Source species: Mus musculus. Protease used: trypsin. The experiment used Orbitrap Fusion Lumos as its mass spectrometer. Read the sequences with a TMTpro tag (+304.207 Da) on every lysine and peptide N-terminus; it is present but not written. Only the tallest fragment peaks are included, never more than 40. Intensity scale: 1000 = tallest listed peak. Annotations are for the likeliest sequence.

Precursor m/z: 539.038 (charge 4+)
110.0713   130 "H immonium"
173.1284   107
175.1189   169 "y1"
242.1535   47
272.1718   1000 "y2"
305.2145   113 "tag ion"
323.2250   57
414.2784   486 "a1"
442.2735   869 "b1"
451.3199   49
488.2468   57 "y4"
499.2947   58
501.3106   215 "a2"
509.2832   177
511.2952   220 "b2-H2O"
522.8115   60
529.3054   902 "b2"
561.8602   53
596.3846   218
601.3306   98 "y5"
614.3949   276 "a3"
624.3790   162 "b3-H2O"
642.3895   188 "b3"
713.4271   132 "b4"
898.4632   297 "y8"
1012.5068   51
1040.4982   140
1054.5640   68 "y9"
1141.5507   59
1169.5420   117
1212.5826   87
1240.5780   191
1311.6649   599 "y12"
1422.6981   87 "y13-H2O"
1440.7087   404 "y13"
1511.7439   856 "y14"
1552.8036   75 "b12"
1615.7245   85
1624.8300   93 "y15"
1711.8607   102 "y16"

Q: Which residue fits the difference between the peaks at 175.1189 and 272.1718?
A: The step is 97.0529; proline (P) has residue mass 97.0528 and matches it.

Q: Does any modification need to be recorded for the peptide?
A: No.

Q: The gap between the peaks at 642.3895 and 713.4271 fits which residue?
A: Observed 71.0376, residue mass 71.0371, matched to alanine (A).

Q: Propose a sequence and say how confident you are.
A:
1. HSLAEGAERPAEISEPR, confident, 99%

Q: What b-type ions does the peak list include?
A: b1, b2, b3, b4 and b12.